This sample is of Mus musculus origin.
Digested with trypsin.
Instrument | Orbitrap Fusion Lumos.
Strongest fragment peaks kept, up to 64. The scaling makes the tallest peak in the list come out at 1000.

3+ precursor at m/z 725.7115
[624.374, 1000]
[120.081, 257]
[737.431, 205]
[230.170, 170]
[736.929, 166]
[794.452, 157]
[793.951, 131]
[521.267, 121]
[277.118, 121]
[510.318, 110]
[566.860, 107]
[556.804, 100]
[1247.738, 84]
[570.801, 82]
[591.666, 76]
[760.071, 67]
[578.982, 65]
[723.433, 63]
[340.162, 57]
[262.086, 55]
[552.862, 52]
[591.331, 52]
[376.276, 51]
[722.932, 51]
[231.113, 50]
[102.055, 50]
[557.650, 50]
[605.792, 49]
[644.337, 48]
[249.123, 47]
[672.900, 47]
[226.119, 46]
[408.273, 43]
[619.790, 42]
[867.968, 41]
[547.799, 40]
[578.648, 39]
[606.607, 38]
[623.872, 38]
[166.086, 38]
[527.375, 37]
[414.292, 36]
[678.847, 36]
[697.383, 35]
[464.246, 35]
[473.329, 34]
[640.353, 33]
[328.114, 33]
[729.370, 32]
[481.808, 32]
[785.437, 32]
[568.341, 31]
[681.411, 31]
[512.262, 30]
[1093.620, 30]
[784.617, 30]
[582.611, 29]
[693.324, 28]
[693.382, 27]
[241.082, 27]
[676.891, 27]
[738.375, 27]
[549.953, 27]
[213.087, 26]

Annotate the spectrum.
166.086 (y1), 408.273 (b3^2+), 481.808 (b4^2+), 510.318 (b5^2+), 566.860 (b6^2+), 1247.738 (b7), 624.374 (b7^2+), 672.900 (b8^2+), 736.929 (b9^2+), 793.951 (b10^2+), 277.118 (y2-H2O), 785.437 (b10-NH3^2+), 213.087 (internal DP), 226.119 (internal PQ), 262.086 (internal NM[Oxidation]), 340.162 (internal PQN), 102.055 (imm E), 120.081 (imm F), 230.170 (intact tag), 737.431 (b9^2+ M+1), 794.452 (b10^2+ M+1)

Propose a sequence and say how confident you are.
#1 [TMT6plex]-VK[TMT6plex]EFGIDPQNM[Oxidation]FEF 99%

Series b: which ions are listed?
b3, b4, b5, b6, b7, b8, b9 and b10.